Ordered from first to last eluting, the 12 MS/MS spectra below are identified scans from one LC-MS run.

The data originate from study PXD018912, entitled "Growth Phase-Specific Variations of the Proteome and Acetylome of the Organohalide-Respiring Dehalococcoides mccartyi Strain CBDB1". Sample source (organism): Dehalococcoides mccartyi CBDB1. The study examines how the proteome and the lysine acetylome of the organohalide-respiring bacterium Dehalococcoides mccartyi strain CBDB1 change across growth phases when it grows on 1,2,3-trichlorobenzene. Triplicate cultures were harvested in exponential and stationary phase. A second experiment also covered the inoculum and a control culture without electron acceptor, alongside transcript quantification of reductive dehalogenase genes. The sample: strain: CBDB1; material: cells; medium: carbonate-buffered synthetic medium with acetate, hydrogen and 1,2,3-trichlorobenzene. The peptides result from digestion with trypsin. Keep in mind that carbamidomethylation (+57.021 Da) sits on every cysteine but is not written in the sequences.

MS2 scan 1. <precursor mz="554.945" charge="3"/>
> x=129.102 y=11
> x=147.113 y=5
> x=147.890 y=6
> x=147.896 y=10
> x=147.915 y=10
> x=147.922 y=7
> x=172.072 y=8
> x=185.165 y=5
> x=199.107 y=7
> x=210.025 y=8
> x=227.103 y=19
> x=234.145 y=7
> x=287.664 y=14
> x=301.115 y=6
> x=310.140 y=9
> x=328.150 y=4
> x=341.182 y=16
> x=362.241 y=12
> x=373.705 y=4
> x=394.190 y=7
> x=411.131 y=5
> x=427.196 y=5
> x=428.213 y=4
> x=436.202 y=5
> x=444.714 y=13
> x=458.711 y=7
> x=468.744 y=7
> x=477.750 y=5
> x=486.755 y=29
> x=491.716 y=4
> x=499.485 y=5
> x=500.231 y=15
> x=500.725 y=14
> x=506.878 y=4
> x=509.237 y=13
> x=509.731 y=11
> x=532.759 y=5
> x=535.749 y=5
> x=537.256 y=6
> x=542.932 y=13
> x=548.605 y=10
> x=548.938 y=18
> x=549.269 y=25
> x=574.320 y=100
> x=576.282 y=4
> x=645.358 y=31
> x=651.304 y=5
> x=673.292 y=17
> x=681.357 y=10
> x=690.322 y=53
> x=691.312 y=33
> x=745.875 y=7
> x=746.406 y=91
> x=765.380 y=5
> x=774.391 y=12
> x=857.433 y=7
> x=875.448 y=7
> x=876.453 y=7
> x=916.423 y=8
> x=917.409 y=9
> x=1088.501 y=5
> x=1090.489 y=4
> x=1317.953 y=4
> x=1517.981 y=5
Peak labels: {"y1": 147.113, "y2": 234.145, "y3": 362.241, "y5": 574.320, "y5²⁺": 287.664, "y6": 645.358, "y7": 746.406, "y7²⁺": 373.705, "y8": 875.448, "y9²⁺": 486.755, "y12²⁺": 681.357, "y13²⁺": 745.875, "y14²⁺": 774.391, "b2": 172.072, "b3": 301.115, "b5": 576.282, "b6": 690.322, "b7²⁺": 394.190, "b8": 916.423, "b8²⁺": 458.711, "b9²⁺": 509.237, "b10": 1088.501, "y1-H2O": 129.102, "y8-H2O": 857.433, "y9-H2O²⁺": 477.750, "y14-H2O²⁺": 765.380, "b6-NH3": 673.292, "b9-H2O²⁺": 500.231, "b9-NH3²⁺": 500.725, "b10-H2O²⁺": 535.749, "p-H2O³⁺": 548.605, "p-NH3³⁺": 548.938, "internal PE-CO": 199.107, "internal PE": 227.103, "internal PET-H2O": 310.140, "internal PET": 328.150, "internal PDK": 341.182, "internal PDKS": 428.213, "p-NH3³⁺ 13C": 549.269, "y8 13C": 876.453}
Candidate: NGEKFNPETAPDKSK as its M+1 isotope
Estimated confidence: very strong, 99%
PTMs: none | Elemental formula: C71H112N20O26 | Intensity explained: 77% | Observed mass: 1661.813 Da (M+1 peak) | Order not fixed by the main ion series: K4-F5, P11-D12

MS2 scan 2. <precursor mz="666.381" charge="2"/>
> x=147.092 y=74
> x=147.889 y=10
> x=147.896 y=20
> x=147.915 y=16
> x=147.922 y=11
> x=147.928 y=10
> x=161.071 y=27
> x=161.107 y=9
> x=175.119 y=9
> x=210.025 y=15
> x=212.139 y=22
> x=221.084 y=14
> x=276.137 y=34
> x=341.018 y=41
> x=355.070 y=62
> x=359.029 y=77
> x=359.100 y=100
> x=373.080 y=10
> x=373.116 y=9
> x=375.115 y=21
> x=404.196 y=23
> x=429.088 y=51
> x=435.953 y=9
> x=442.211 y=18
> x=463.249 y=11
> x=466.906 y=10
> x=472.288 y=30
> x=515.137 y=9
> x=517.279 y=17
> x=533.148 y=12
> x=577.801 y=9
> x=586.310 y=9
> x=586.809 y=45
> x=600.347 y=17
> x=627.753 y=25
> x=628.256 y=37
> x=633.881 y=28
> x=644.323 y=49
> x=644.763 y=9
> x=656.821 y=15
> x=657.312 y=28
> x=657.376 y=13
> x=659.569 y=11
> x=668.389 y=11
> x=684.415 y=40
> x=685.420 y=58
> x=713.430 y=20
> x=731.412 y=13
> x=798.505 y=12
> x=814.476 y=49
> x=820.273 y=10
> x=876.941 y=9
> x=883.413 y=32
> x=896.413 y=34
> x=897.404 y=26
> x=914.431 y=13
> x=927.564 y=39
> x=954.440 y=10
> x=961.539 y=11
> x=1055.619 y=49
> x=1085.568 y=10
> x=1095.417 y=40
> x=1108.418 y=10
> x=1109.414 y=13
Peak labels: {"y1": 175.119, "y4": 472.288, "y5": 600.347, "y6": 713.430, "y7": 814.476, "y8": 927.564, "y9": 1055.619, "b2": 276.137, "b3": 404.196, "b4": 517.279, "b6": 731.412, "b2-CH4SO": 212.139, "p-CH4SO²⁺": 633.881}
Candidate: M[Oxidation]KQITIQPVTR as its M+1 isotope
Estimated confidence: very strong, 99%
PTMs: oxidation on M1 | Elemental formula: C57H103N17O17S | Intensity explained: 22% | Observed mass: 1330.747 Da (M+1 peak) | Order not fixed by the main ion series: M1-K2, P8-T10

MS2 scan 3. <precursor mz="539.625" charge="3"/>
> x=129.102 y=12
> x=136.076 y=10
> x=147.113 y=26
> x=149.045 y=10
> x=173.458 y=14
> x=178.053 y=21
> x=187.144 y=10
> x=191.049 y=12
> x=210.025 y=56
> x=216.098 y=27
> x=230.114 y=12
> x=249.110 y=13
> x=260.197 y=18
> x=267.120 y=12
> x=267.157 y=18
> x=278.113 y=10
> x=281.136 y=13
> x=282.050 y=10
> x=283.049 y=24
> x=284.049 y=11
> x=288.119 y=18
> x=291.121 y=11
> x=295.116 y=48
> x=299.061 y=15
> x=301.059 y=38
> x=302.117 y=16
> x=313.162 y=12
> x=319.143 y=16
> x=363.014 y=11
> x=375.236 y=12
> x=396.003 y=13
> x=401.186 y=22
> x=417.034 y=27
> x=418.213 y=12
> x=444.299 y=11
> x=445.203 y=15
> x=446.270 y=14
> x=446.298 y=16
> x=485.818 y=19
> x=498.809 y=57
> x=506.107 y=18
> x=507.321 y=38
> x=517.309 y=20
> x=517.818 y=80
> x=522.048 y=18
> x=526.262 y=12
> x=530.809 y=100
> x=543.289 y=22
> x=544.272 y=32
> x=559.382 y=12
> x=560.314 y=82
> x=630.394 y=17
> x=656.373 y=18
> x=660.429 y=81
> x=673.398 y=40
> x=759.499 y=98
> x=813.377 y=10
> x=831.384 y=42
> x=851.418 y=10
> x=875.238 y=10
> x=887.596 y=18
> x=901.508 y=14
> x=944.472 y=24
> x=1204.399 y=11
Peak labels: {"y1": 147.113, "y3": 375.236, "y4": 446.270, "y5": 560.314, "y6": 673.398, "y8": 901.508, "b2": 216.098, "b4": 445.203, "b5": 544.272, "b8": 831.384, "b9": 944.472, "y1-H2O": 129.102, "y5-NH3": 543.289, "y6-NH3": 656.373, "b5-H2O": 526.262, "b8-H2O": 813.377, "internal TAD": 288.119}
Candidate: SQTQVTADIINAGK[Carbamyl]K
Estimated confidence: strong, 90%
PTMs: carbamylation on K14 | Elemental formula: C67H117N21O25 | Intensity explained: 27% | Observed mass: 1615.853 Da | Order not fixed by the main ion series: S1-Q2, T3-Q4, T6-A7, G13-K14

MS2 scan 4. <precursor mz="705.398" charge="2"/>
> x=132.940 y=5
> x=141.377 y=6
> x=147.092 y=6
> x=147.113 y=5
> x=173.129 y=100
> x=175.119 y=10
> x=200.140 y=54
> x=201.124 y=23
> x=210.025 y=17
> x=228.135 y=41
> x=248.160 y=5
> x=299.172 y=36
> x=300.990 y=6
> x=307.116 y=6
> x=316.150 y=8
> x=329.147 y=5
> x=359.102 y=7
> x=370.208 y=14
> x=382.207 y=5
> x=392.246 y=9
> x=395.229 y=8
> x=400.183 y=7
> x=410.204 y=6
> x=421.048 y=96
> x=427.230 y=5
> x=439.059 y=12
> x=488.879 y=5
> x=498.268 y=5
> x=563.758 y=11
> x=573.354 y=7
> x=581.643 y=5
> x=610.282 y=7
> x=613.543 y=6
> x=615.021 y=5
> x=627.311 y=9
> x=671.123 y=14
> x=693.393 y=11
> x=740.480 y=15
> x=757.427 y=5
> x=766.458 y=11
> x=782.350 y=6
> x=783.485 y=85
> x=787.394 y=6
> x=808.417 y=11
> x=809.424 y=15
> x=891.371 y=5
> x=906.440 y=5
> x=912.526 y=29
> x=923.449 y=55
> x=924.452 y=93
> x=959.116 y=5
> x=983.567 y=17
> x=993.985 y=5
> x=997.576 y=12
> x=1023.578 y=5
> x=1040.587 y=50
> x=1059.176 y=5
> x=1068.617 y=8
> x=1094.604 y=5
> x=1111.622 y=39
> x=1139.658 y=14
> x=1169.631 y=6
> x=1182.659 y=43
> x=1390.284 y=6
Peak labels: {"y1": 175.119, "y6": 783.485, "y6²⁺": 392.246, "y7": 912.526, "y8": 983.567, "y9": 1040.587, "y10": 1111.622, "y11": 1182.659, "b2": 228.135, "b3": 299.172, "b4": 370.208, "b5": 427.230, "b6": 498.268, "b7": 627.311, "y6-NH3": 766.458, "y10-NH3": 1094.604, "b5-NH3": 410.204, "b7-NH3": 610.282, "a2": 200.140, "internal AGAE": 329.147}
Candidate: NIAAGAEPINLK[Carbamyl]R
Estimated confidence: strong, 90%
PTMs: carbamylation on K12 | Elemental formula: C60H104N20O19 | Intensity explained: 42% | Observed mass: 1408.781 Da | Order not fixed by the main ion series: N1-I2, P8-K12

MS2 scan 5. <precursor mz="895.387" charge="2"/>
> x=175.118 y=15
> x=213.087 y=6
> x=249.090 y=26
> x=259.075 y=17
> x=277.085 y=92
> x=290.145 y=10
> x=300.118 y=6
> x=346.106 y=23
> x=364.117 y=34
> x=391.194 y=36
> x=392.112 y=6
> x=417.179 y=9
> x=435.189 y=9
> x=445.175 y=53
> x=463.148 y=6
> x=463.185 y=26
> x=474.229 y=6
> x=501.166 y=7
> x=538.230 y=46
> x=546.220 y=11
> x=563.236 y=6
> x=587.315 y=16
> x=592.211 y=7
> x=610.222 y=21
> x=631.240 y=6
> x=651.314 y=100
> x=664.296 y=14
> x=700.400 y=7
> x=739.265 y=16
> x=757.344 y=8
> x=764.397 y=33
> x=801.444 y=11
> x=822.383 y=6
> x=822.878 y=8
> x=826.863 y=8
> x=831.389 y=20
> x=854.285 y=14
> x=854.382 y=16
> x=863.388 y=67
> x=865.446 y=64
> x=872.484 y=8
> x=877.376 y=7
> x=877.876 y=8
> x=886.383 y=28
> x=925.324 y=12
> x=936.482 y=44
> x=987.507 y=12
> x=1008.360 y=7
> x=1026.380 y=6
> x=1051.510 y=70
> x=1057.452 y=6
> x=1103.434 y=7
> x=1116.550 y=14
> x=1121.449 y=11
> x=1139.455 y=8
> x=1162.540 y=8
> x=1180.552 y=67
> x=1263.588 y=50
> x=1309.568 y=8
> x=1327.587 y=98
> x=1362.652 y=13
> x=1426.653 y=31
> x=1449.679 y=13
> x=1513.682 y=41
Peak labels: {"y1": 175.118, "y2": 290.145, "y3": 391.194, "y4": 538.230, "y5": 651.314, "y6": 764.397, "y7": 865.446, "y8": 936.482, "y9": 1051.510, "y10": 1180.552, "b5": 610.222, "b6": 739.265, "b7": 854.285, "b8": 925.324, "b9": 1026.380, "b10": 1139.455, "y4-CH4SO": 474.229, "y5-CH4SO": 587.315, "y6-CH4SO": 700.400, "y7-CH4SO": 801.444, "y8-CH4SO": 872.484, "y9-CH4SO": 987.507, "y10-CH4SO": 1116.550, "y10-H2O": 1162.540, "b5-H2O": 592.211, "b9-H2O": 1008.360, "b10-H2O": 1121.449, "p-CH4SO²⁺": 863.388, "p-H2O²⁺": 886.383, "internal M[Oxidation]T": 249.090, "internal M[Oxidation]TD-H2O": 346.106, "internal M[Oxidation]TD": 364.117}
Candidate: MESVM[Dioxidation]EDATILM[Oxidation]TDR
Estimated confidence: strong, 85%
Close rivals: M[Dioxidation]ESVMEDATILM[Oxidation]TDR - very weak, 5%
Positional isomers that this scan does not fully resolve.
PTMs: dioxidation on M5 and oxidation on M12 | Elemental formula: C70H120N18O30S3 | Intensity explained: 58% | Observed mass: 1788.759 Da | Order not fixed by the main ion series: M1-M5

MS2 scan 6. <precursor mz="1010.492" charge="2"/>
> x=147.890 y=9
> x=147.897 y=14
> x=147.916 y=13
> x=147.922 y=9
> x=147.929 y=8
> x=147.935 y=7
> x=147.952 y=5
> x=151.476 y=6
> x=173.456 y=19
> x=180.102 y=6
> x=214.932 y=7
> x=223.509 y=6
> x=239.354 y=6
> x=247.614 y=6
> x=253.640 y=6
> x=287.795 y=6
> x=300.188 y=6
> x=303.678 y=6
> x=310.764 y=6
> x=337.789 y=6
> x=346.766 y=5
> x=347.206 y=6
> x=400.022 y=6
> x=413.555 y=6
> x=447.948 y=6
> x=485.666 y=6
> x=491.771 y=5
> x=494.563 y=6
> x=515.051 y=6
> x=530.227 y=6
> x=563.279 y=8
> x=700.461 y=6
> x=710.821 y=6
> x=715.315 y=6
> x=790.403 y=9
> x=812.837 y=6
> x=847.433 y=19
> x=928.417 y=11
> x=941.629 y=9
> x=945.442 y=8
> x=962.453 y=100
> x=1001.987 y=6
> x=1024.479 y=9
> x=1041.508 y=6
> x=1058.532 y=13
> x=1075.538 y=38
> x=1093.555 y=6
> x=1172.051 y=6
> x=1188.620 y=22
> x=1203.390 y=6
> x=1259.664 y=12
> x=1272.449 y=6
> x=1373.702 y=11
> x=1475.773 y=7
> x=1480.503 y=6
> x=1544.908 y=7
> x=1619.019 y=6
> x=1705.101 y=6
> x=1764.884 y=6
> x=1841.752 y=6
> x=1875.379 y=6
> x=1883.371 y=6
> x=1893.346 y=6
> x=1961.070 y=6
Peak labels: {"y3": 347.206, "y5": 563.279, "y8": 790.403, "y9": 847.433, "y10": 962.453, "y11": 1075.538, "y12": 1188.620, "y13": 1259.664, "y14": 1373.702, "b9": 945.442, "b10": 1058.532, "b9-NH3": 928.417, "b10-NH3": 1041.508, "p-NH3²⁺": 1001.987}
Candidate: LM[Oxidation]NNGTNALIN[Deamidated]GGGLSETAR
Estimated confidence: strong, 90%
PTMs: oxidation on M2 and deamidation on N11 | Elemental formula: C81H138N26O32S | Intensity explained: 44% | Observed mass: 2018.969 Da | Order not fixed by the main ion series: L1-T6, G13-L15, S16-E17, T18-R20

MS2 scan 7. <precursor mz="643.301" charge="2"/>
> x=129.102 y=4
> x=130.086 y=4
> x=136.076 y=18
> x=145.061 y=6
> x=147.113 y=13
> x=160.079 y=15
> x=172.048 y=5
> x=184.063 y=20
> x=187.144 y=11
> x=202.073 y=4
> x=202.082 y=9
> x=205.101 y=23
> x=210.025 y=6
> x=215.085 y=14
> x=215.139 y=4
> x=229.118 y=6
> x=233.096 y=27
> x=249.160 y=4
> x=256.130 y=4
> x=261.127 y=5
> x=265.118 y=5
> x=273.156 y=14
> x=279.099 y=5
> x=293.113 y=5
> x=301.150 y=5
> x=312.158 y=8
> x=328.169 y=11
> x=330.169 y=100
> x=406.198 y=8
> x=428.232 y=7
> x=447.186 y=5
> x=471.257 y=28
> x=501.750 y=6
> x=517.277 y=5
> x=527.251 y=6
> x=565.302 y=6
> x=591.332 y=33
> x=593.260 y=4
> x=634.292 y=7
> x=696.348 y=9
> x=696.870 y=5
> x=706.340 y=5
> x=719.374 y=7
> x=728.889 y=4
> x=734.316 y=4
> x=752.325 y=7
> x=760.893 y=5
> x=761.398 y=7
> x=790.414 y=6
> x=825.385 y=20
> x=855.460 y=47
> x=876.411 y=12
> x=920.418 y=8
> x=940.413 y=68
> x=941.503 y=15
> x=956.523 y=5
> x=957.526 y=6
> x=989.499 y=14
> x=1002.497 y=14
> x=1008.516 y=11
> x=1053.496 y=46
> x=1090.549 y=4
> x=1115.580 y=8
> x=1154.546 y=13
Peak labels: {"y1": 147.113, "y5": 565.302, "y6": 696.348, "y7": 825.385, "y8": 940.413, "y9": 1053.496, "y9²⁺": 527.251, "y10": 1154.546, "b2": 233.096, "y1-H2O": 129.102, "y1-NH3": 130.086, "y8-CH4SO": 876.411, "y9-CH4SO": 989.499, "y10-CH4SO": 1090.549, "b2-H2O": 215.085, "b3-H2O": 328.169, "a2": 205.101, "p-H2O²⁺": 634.292, "internal TID-H2O": 312.158, "internal TID": 330.169}
Candidate: MTIDEMM[Oxidation]SAIK
Estimated confidence: strong, 85%
PTMs: oxidation on M7 | Elemental formula: C52H92N12O19S3 | Intensity explained: 50% | Observed mass: 1284.587 Da | Order not fixed by the main ion series: M7-I10

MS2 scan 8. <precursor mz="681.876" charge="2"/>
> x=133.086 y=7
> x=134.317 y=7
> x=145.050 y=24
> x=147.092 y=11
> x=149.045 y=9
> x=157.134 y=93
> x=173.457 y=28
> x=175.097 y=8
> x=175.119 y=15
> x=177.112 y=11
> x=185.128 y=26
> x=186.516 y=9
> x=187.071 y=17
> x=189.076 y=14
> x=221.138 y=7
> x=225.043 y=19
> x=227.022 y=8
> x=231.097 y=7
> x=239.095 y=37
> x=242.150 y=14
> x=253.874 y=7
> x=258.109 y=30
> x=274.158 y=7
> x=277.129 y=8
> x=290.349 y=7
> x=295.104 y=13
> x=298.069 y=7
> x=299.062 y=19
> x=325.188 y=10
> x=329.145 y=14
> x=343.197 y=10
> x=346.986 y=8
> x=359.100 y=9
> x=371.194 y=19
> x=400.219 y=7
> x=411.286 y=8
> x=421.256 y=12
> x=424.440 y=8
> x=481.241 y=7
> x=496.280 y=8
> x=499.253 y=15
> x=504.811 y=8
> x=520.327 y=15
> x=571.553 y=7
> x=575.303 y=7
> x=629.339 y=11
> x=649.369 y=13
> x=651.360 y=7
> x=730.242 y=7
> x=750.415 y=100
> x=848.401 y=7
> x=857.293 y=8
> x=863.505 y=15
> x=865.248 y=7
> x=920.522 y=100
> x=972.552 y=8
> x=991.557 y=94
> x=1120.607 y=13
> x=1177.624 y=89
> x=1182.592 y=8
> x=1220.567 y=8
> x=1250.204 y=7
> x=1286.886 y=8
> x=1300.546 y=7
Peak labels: {"y1": 175.119, "y3": 421.256, "y4": 520.327, "y5": 649.369, "y6": 750.415, "y7": 863.505, "y8": 920.522, "y9": 991.557, "y9²⁺": 496.280, "y10": 1120.607, "y11": 1177.624, "b2": 185.128, "b3": 242.150, "b4": 371.194, "b6": 499.253, "b6-H2O": 481.241, "a2": 157.134, "a4": 343.197, "internal GE": 187.071, "internal TE": 231.097, "internal GEA": 258.109}
Candidate: AIGEAGITEVFVR as its M+1 isotope
Estimated confidence: very strong, 99%
PTMs: none | Elemental formula: C61H100N16O19 | Intensity explained: 61% | Observed mass: 1361.737 Da (M+1 peak) | Order not fixed by the main ion series: A1-I2, F11-V12

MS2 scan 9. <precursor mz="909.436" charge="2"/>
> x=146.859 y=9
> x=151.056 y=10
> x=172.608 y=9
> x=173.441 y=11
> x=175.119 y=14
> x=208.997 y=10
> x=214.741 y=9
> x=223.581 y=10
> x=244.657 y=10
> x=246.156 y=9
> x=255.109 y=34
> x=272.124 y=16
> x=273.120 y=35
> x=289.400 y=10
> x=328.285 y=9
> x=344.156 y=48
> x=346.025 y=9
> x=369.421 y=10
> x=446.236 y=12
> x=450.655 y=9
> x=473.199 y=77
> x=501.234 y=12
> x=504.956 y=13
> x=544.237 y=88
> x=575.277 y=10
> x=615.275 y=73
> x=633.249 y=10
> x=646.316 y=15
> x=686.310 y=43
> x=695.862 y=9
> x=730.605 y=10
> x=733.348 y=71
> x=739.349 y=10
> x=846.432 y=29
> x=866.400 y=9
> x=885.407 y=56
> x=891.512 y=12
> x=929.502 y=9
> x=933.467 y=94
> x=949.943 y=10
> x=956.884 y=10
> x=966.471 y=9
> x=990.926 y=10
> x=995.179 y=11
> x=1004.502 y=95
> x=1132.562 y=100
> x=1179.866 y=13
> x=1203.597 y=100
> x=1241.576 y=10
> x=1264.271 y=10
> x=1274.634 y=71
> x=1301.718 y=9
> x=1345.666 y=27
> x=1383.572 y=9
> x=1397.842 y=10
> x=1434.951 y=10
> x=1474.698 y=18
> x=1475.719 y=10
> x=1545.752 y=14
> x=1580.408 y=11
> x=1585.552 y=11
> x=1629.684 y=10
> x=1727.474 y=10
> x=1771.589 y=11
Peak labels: {"y1": 175.119, "y2": 246.156, "y4": 446.236, "y5": 575.277, "y6": 646.316, "y7": 733.348, "y8": 846.432, "y9": 933.467, "y10": 1004.502, "y11": 1132.562, "y12": 1203.597, "y13": 1274.634, "y14": 1345.666, "y16": 1545.752, "b3": 273.120, "b4": 344.156, "b5": 473.199, "b6": 544.237, "b7": 615.275, "b8": 686.310, "b10": 885.407, "b3-H2O": 255.109, "internal AAE": 272.124}
Candidate: [Carbamyl]-ASAAEAAAQASLSAEEAAR
Estimated confidence: strong, 90%
PTMs: carbamylation on the N-terminus | Elemental formula: C72H120N24O31 | Intensity explained: 73% | Observed mass: 1816.857 Da | Order not fixed by the main ion series: A1-A3, E16-A17

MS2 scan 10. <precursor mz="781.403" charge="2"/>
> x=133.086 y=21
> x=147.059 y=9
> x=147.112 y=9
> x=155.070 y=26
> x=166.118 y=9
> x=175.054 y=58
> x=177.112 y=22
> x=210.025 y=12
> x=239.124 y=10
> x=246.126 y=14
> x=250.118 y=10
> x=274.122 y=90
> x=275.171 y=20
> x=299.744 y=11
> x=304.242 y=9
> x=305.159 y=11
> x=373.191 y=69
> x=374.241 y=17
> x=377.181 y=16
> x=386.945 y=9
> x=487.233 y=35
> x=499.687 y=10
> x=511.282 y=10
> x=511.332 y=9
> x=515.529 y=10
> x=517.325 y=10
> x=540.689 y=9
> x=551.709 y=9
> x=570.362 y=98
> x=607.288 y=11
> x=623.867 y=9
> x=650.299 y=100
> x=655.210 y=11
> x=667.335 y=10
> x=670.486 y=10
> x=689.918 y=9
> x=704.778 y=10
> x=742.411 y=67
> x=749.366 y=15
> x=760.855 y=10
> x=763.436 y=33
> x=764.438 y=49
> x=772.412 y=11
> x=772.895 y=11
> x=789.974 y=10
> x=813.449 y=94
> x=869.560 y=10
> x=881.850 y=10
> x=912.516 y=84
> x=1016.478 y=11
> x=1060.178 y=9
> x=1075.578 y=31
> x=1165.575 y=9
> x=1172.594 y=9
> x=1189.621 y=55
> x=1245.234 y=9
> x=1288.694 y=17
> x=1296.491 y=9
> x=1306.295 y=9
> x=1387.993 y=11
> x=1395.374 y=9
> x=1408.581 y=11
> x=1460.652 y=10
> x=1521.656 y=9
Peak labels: {"y1": 147.112, "y2": 275.171, "y3": 374.241, "y5": 570.362, "y7": 742.411, "y8": 813.449, "y9": 912.516, "y10": 1075.578, "y11": 1189.621, "y12": 1288.694, "b1": 175.054, "b2": 274.122, "b3": 373.191, "b4": 487.233, "b5": 650.299, "b6": 749.366, "y11-NH3": 1172.594, "a1": 147.059, "a2": 246.126, "p-NH3²⁺": 772.895, "internal VNY": 377.181}
Candidate: [Carbamyl]-MVVNYVAGDPVVQK
Estimated confidence: strong, 90%
PTMs: carbamylation on the N-terminus | Elemental formula: C69H112N18O21S | Intensity explained: 64% | Observed mass: 1560.791 Da | Order not fixed by the main ion series: G8-D9, P10-V11

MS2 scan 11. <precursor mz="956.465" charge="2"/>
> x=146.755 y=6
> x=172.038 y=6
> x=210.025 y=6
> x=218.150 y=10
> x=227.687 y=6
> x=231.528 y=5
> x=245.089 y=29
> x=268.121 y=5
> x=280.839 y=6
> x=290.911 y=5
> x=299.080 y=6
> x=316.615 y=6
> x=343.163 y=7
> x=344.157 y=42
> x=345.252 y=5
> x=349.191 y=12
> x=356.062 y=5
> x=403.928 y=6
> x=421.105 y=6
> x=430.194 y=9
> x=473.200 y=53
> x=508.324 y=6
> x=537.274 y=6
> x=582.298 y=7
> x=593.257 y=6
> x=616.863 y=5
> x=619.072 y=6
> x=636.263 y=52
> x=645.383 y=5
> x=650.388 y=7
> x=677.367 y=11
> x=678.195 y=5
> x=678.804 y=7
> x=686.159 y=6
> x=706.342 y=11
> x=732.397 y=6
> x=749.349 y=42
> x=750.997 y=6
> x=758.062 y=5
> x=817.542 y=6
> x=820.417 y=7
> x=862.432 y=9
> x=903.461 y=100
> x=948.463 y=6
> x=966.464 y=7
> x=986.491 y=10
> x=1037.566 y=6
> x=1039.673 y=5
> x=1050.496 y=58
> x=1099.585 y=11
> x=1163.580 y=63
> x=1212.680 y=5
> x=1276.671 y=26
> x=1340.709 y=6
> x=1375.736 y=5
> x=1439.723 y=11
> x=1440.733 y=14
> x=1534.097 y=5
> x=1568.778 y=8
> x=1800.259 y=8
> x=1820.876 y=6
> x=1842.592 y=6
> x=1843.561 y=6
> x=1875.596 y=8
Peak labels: {"y2": 218.150, "y3": 349.191, "y6": 677.367, "y8": 903.461, "y9": 1050.496, "y10": 1163.580, "y10²⁺": 582.298, "y11": 1276.671, "y12": 1439.723, "y13": 1568.778, "b3": 245.089, "b4": 344.157, "b5": 473.200, "b6": 636.263, "b7": 749.349, "b8": 862.432, "y10-CH4SO": 1099.585, "y12-CH4SO": 1375.736, "internal GGVE": 343.163, "internal YIIM[Oxidation]": 537.274, "y12 13C": 1440.733}
Candidate: [Carbamyl]-SGGVEYIIM[Oxidation]PESQIMAK
Estimated confidence: strong, 90%
PTMs: carbamylation on the N-terminus and oxidation on M9 | Elemental formula: C82H134N20O28S2 | Intensity explained: 68% | Observed mass: 1910.915 Da | Order not fixed by the main ion series: S1-G3, P10-E11, S12-I14, A16-K17

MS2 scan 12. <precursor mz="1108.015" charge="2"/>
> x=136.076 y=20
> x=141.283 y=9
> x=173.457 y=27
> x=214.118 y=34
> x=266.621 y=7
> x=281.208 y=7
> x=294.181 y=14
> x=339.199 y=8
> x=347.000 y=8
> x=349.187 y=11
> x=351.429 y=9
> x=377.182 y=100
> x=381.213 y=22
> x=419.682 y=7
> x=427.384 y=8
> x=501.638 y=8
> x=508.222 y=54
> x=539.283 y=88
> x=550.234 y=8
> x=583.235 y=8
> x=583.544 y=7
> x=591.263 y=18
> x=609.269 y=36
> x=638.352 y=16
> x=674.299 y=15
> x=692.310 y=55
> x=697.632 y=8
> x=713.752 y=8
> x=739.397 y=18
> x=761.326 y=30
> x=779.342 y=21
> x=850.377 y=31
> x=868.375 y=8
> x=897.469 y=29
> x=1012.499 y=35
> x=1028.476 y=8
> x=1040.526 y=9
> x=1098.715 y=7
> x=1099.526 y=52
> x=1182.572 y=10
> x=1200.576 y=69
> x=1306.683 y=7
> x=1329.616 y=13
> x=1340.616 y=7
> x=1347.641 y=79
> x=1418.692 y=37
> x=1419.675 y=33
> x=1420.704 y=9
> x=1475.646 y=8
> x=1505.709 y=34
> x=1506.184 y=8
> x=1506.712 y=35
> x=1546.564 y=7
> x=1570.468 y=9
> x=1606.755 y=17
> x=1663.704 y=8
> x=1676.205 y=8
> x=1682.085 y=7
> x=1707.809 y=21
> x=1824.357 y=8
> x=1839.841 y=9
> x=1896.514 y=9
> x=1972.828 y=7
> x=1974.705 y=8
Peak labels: {"y2": 294.181, "y3": 381.213, "y5": 539.283, "y6": 638.352, "y7": 739.397, "y9": 897.469, "y10": 1012.499, "y11": 1099.526, "y12": 1200.576, "y13": 1347.641, "y14": 1418.692, "y15": 1505.709, "y16": 1606.755, "y17": 1707.809, "b2": 214.118, "b3": 377.182, "b4": 508.222, "b5": 609.269, "y12-H2O": 1182.572, "b5-H2O": 591.263, "b6-H2O": 692.310, "b7-H2O": 779.342, "b8-H2O": 850.377, "a3": 349.187, "imm. Y": 136.076, "y15 13C": 1506.712}
Candidate: [Carbamyl]-VAYMTTSAFTSDGTTVGTSFK
Estimated confidence: strong, 90%
PTMs: carbamylation on the N-terminus | Elemental formula: C96H147N23O35S | Intensity explained: 71% | Observed mass: 2214.015 Da | Order not fixed by the main ion series: V1-A2, G13-T14, G17-T18, F20-K21